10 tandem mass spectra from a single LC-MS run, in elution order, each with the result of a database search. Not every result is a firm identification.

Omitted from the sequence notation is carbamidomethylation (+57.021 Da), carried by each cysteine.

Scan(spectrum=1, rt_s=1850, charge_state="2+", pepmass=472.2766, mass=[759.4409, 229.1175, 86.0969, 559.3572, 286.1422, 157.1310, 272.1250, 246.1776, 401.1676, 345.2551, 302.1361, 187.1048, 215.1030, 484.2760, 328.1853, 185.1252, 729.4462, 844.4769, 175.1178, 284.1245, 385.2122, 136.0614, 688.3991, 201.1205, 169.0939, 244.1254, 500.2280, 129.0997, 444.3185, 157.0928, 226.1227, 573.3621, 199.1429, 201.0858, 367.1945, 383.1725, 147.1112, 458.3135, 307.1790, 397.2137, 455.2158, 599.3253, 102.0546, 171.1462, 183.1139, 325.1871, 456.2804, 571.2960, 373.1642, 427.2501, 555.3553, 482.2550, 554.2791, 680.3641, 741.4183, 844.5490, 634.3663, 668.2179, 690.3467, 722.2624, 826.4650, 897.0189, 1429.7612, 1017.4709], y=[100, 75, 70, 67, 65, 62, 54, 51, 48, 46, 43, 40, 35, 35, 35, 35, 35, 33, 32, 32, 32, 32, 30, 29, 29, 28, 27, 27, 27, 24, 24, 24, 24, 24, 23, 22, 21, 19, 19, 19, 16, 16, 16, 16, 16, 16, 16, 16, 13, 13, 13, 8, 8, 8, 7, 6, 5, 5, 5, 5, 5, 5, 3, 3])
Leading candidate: VDGVEVVVK
Chance of being right: 99%
Ions assigned:
102.0546: imm(E)
129.0997: y1-H2O
147.1112: y1
187.1048: a2
215.1030: b2
244.1254: a3
246.1776: y2
272.1250: b3
286.1422: internal GVE
328.1853: internal VEV
345.2551: y3
385.2122: internal GVEV
401.1676: internal DGVE
427.2501: internal VEVV
444.3185: y4
500.2280: b5
555.3553: y5-H2O
573.3621: y5
599.3253: b6
680.3641: b7-H2O
729.4462: y7
826.4650: y8-H2O
844.4769: y8

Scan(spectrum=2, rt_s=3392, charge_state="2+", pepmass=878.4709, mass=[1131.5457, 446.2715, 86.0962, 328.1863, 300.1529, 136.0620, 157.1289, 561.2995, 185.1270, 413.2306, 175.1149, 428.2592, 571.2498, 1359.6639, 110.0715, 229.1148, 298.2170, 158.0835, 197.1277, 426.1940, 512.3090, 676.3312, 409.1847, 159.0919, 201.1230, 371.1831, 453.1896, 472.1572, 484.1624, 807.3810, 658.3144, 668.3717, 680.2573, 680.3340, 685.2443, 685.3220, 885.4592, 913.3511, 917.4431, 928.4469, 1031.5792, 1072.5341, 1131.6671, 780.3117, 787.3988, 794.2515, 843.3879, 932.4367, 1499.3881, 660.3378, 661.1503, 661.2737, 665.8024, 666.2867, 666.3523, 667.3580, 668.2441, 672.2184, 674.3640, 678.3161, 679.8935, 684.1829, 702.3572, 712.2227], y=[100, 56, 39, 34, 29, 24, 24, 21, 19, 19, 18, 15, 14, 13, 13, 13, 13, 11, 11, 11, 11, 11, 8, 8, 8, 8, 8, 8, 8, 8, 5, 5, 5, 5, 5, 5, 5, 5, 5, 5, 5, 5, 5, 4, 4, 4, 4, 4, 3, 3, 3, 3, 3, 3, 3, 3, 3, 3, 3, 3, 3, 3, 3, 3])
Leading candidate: ALIVDIPVQMDDGTIR
Chance of being right: 75%
Other possibilities: ALIVDLPVQMDDGTIR (25%)
I/L variants: identical fragment masses.
Ions assigned for the first candidate:
86.0962: imm(L/I)
175.1149: y1
185.1270: b2
197.1277: internal PV
201.1230: internal DI-CO
229.1148: internal DI
298.2170: b3
328.1863: internal IVD
428.2592: y4-H2O
446.2715: y4
512.3090: b5
561.2995: y5
571.2498: internal PVQMD
658.3144: y6-H2O
676.3312: y6
680.3340: y12++
807.3810: y7
1131.5457: y10
1359.6639: y12

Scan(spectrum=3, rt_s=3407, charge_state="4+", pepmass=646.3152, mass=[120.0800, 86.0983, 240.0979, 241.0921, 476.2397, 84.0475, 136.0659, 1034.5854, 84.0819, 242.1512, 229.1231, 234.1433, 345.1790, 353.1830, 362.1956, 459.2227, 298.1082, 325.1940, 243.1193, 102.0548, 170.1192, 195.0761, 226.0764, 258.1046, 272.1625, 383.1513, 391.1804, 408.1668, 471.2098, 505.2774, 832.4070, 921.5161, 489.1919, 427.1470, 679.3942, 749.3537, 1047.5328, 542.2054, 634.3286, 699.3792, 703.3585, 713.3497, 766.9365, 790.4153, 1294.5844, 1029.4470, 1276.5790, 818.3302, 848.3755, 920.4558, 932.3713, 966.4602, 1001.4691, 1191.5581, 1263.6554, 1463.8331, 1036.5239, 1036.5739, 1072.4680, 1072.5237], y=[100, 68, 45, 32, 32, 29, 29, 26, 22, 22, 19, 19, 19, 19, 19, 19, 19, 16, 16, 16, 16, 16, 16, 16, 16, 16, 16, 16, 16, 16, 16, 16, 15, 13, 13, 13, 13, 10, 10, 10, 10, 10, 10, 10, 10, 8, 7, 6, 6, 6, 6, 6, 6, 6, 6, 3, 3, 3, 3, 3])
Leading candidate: FSSQGEIVQALQEEGFENINQSK
Chance of being right: 90%
Ions assigned:
84.0819: imm(K-NH3)
86.0983: imm(L/I)
102.0548: imm(E)
120.0800: imm(F)
234.1433: y2
345.1790: y3-NH3
362.1956: y3
459.2227: y4-NH3
471.2098: internal ENIN
476.2397: y4
489.1919: b5-H2O
703.3585: y6
749.3537: b7
832.4070: y7
848.3755: b8
1036.5239: y9
1047.5328: b10
1276.5790: y11-H2O
1294.5844: y11

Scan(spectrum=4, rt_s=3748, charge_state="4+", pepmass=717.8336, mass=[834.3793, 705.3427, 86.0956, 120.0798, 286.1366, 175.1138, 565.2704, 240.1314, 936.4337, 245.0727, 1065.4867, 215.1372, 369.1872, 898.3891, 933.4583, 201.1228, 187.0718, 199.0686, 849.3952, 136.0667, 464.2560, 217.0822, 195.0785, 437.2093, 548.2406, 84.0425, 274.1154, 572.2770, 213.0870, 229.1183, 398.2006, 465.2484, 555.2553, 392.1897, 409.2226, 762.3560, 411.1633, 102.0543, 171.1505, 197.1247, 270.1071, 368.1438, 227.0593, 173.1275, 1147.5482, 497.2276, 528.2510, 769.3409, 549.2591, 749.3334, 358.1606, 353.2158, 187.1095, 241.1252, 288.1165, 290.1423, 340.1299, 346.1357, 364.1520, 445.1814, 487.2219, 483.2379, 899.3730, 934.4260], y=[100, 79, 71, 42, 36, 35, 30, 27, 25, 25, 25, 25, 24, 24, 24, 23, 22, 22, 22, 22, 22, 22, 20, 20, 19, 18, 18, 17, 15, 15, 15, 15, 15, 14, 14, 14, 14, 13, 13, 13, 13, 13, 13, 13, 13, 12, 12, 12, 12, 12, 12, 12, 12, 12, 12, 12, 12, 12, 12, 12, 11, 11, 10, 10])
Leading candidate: EGVITVEDGTGLEDELDVVEGM(ox)QFDR
Chance of being right: 90%
Ions assigned:
84.0425: imm(E-H2O)
86.0956: imm(L/I)
102.0543: a1
120.0798: imm(F)
175.1138: y1
187.0718: b2
286.1366: b3
290.1423: y2
358.1606: internal LED
437.2093: y3
548.2406: y4-NH3
565.2704: y4
769.3409: y6
834.3793: y7-CH4SO
849.3952: y14++
898.3891: y7
934.4260: y16++
1147.5482: y10-CH4SO

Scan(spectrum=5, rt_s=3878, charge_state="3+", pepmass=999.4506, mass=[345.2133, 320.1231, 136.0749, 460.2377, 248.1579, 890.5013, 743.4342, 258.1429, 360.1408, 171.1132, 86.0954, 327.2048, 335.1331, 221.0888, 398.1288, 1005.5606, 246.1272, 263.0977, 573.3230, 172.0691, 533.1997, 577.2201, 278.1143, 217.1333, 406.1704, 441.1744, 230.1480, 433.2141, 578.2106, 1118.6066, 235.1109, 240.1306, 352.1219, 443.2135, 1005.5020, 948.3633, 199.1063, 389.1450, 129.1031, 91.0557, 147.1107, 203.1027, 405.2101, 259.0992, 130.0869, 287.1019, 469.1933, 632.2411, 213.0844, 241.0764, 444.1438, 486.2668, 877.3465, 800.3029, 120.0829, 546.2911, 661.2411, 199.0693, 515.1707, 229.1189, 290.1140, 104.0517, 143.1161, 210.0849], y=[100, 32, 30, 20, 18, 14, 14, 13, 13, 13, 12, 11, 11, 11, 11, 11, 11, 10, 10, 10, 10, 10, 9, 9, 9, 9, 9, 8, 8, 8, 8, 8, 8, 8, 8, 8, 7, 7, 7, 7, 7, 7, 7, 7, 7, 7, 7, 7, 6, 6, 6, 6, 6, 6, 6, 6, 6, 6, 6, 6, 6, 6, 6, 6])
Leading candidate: AGDGNYGYNAATEEYGNMIDFGILDPTK
Chance of being right: 90%
Ions assigned:
86.0954: imm(L/I)
104.0517: imm(M)
120.0829: imm(F)
129.1031: y1-H2O
130.0869: y1-NH3
136.0749: imm(Y)
143.1161: internal GI-CO
147.1107: y1
171.1132: internal GI
172.0691: internal GN
199.1063: internal PT
213.0844: internal DP
221.0888: internal YG
229.1189: internal ID
230.1480: y2-H2O
235.1109: internal DF-CO
248.1579: y2
263.0977: internal DF
278.1143: internal NY
287.1019: internal DGN
320.1231: internal DFG
327.2048: y3-H2O
335.1331: internal GNY
345.2133: y3
360.1408: internal TEE
398.1288: b5-NH3
406.1704: internal GYNA
443.2135: y4-NH3
460.2377: y4
573.3230: y5
578.2106: b6
743.4342: y7
890.5013: y8
1005.5020: y9
1118.6066: y10

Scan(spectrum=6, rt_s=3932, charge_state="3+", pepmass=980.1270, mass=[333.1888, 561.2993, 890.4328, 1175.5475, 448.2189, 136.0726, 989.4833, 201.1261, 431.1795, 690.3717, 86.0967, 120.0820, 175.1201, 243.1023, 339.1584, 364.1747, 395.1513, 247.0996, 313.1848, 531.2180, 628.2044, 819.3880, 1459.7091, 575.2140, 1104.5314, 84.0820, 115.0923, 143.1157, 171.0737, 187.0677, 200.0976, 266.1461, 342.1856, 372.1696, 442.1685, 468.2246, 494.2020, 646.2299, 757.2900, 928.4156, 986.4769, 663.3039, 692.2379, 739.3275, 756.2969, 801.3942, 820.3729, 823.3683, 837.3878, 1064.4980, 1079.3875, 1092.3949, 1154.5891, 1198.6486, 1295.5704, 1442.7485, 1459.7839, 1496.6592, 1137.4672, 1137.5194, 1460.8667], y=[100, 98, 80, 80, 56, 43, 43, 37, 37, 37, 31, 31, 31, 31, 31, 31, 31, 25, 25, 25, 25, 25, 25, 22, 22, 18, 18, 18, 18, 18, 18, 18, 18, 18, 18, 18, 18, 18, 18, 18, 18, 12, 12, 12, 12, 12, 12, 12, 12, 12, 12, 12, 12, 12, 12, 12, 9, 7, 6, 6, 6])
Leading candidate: SLYSASEENDAQIAGNLADVAEELDASR
Chance of being right: 90%
Ions assigned:
86.0967: imm(L/I)
175.1201: y1
201.1261: b2
313.1848: internal AQI
333.1888: y3
364.1747: b3
431.1795: y4-NH3
448.2189: y4
561.2993: y5
801.3942: y7-H2O
819.3880: y7
890.4328: y8
989.4833: y9
1079.3875: b10-NH3
1104.5314: y10
1175.5475: y11
1295.5704: b12
1459.7091: y14

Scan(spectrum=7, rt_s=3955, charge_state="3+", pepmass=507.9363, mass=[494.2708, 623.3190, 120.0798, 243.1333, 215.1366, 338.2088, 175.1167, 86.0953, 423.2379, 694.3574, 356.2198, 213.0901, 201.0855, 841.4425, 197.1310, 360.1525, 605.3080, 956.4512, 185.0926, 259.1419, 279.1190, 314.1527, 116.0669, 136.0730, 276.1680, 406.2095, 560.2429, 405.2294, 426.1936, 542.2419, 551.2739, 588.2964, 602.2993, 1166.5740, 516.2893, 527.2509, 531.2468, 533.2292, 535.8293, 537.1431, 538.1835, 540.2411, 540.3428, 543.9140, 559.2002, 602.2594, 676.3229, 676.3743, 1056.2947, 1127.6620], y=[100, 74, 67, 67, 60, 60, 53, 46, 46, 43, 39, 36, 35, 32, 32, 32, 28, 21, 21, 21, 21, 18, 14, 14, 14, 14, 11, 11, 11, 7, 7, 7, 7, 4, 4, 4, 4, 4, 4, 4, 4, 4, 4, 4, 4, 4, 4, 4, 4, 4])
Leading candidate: EILLPDFAEAFTR
Chance of being right: 99%
Ions assigned:
86.0953: imm(L/I)
120.0798: imm(F)
175.1167: y1
185.0926: internal PD-CO
201.0855: internal AE
213.0901: internal PD
215.1366: a2
243.1333: b2
259.1419: y2-NH3
276.1680: y2
338.2088: b3-H2O
356.2198: b3
360.1525: internal PDF
405.2294: y3-H2O
406.2095: y3-NH3
423.2379: y3
494.2708: y4
527.2509: y9++
560.2429: internal PDFAE
605.3080: y5-H2O
623.3190: y5
676.3229: y6-H2O
694.3574: y6
841.4425: y7
956.4512: y8
1166.5740: y10

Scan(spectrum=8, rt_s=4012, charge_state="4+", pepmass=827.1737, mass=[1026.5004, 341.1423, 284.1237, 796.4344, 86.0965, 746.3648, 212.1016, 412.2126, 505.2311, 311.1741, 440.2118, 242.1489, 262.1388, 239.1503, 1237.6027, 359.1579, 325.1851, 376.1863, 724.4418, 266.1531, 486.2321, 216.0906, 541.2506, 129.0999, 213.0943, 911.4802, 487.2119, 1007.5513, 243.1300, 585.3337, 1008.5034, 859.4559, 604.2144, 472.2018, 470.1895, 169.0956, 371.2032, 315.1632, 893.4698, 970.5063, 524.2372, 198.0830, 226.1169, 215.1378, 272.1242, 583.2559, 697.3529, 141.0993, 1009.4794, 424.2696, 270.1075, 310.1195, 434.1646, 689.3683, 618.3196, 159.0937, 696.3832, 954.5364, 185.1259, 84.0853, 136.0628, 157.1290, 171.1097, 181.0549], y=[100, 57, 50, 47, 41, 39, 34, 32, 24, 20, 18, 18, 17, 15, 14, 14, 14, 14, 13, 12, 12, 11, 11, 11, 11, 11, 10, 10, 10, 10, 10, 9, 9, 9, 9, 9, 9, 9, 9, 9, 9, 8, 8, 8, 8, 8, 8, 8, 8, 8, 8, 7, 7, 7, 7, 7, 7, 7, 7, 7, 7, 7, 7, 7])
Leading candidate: DDVRPLNTDPNVLVMPADGVISQLGAIENDK
Chance of being right: 85%
Other possibilities: DDVRPLNTDPNVLVMPADGVISQLGAIEDNK (5%)
The evidence is split between these peptides.
Ions assigned for the first candidate:
86.0965: imm(L/I)
242.1489: internal LGA
262.1388: y2
272.1242: internal DGV
284.1237: internal PAD
311.1741: internal PNV
359.1579: y3-NH3
371.2032: internal DVR
376.1863: y3
486.2321: b4
487.2119: y4-H2O
505.2311: y4
585.3337: y11-H2O++
618.3196: y5
689.3683: y6
696.3832: b6
746.3648: y7
859.4559: y8
893.4698: b8-H2O
911.4802: b8
970.5063: y9-NH3
1008.5034: b9-H2O
1009.4794: b9-NH3
1026.5004: b9
1237.6027: b11

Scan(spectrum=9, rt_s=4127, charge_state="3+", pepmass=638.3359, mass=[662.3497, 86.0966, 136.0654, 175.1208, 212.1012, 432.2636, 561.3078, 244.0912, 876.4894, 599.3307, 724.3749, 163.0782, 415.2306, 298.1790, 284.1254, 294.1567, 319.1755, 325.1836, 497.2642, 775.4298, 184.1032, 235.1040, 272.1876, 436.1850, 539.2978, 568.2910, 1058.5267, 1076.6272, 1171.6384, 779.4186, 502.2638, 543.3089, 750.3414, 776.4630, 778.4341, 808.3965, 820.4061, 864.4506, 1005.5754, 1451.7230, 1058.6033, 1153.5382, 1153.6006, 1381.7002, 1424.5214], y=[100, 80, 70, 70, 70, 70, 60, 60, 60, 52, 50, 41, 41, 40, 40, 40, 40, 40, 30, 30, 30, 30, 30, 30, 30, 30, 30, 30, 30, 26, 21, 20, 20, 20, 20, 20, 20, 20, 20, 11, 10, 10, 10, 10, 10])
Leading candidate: AGDPNLGVIAETLTELGSR
Chance of being right: 99%
Ions assigned:
86.0966: imm(L/I)
175.1208: y1
212.1012: internal PN
244.0912: b3
319.1755: y3
415.2306: y4-NH3
432.2636: y4
543.3089: y5-H2O
561.3078: y5
568.2910: b6
662.3497: y6
724.3749: b8
775.4298: y7
778.4341: y15-NH3++
820.4061: b9-NH3
876.4894: y8
1058.5267: y10-H2O
1171.6384: y11-H2O

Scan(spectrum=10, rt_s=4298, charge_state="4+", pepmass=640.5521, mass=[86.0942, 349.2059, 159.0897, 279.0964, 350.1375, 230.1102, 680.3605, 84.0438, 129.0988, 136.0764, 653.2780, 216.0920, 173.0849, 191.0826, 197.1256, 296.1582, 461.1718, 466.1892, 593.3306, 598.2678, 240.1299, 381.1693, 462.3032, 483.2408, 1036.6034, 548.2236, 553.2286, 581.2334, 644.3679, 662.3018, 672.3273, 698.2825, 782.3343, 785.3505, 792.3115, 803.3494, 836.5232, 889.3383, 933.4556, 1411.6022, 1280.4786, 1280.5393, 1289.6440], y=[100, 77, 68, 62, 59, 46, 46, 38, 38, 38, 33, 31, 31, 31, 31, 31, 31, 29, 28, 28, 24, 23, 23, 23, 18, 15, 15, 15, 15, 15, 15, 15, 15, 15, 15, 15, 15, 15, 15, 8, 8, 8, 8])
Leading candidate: NTQTGNWQAYDMIAEGVSMITTK
Chance of being right: 90%
Ions assigned:
84.0438: imm(E-H2O)
86.0942: imm(L/I)
129.0988: y1-H2O
136.0764: imm(Y)
159.0897: imm(W)
216.0920: b2
349.2059: y3
350.1375: internal AYD
462.3032: y4
483.2408: y9++
593.3306: y5
598.2678: b6-H2O
680.3605: y6
785.3505: b7-NH3

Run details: Enzyme used for proteolysis: trypsin.